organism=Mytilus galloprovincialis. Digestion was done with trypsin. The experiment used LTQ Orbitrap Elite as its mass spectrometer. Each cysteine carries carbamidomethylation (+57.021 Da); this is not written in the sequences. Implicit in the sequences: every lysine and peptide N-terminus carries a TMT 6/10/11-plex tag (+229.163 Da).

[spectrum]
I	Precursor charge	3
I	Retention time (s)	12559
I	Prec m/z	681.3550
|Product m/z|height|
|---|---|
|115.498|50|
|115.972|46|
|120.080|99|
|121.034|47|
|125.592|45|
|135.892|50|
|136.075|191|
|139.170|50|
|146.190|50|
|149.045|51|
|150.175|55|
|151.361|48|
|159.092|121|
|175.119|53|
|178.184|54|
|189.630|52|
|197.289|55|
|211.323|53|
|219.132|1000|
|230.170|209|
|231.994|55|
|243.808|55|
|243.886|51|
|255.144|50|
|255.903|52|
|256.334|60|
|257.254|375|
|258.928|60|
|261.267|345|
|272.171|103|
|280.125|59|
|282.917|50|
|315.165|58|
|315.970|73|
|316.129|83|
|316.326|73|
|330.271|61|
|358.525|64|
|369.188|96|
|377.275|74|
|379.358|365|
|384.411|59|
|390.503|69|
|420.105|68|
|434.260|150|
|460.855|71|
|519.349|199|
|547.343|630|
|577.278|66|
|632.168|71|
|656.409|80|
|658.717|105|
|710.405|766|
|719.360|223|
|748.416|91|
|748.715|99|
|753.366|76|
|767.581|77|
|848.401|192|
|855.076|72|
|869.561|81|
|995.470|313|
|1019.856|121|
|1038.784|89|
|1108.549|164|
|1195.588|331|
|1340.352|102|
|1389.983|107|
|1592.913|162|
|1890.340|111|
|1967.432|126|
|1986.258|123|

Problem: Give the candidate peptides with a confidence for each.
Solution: FGLYHSLFEWFNPR
Confidence: 0.99
Also possible: -

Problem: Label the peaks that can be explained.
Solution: 120.08 immonium F, 136.08 immonium Y, 159.09 immonium W, 175.12 y1, 230.17 tag ion, 255.14 y2-NH3, 272.17 y2, 369.19 y3-NH3, 434.26 b2, 519.35 a3, 547.34 b3, 710.41 b4, 719.36 y5, 848.40 y6, 995.47 y7, 1108.55 y8, 1195.59 y9